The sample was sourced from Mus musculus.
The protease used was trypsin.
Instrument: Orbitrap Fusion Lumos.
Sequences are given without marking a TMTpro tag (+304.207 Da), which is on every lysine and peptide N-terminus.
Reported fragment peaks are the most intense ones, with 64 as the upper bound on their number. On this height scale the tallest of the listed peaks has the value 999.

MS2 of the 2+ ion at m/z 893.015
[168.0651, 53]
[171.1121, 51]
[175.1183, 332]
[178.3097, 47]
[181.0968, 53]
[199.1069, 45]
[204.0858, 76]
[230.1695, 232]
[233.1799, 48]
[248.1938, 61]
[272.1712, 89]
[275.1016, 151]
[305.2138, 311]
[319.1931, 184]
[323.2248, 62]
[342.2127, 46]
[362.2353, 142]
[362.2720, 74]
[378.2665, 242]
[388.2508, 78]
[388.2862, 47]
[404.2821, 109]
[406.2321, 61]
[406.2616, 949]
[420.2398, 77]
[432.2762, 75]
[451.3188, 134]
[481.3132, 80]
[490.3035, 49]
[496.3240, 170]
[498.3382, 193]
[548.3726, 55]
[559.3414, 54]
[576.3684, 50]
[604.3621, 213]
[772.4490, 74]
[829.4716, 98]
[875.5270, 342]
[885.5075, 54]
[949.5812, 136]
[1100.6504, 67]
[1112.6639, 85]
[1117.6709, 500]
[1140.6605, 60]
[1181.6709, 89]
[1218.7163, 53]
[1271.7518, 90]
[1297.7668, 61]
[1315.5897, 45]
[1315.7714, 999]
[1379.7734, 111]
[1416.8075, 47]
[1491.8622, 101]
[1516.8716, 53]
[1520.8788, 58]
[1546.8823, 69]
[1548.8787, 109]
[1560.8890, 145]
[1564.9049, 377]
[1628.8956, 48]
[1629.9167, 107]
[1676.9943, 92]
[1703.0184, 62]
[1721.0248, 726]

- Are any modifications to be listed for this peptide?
  The answer is yes: oxidation on M10.

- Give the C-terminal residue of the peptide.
  Residue: arginine (R).

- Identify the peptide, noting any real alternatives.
  TPTPAGPTIM[Oxidation]PLIR
Probability: 99%

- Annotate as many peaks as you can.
  1315.7714 y13-CH4SO+; 406.2616 b1+; 1117.6709 y11-CH4SO+; 175.1183 y1+; 305.2138 intact tag; 378.2665 a1+; 604.3621 b3+; 498.3382 y4+; 949.5812 y9-CH4SO+; 1379.7734 y13+; 829.4716 b6+; 1181.6709 y11+; 1112.6639 a9+; 481.3132 y4-NH3+; 772.4490 b5+; 1140.6605 b9+; 1218.7163 y12-CH4SO+; 576.3684 a3+

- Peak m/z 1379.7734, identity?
  The peak at m/z 1379.7734 is the ion y13+, which here means the last 13 residues (PTPAGPTIMPLIR), charge 1+.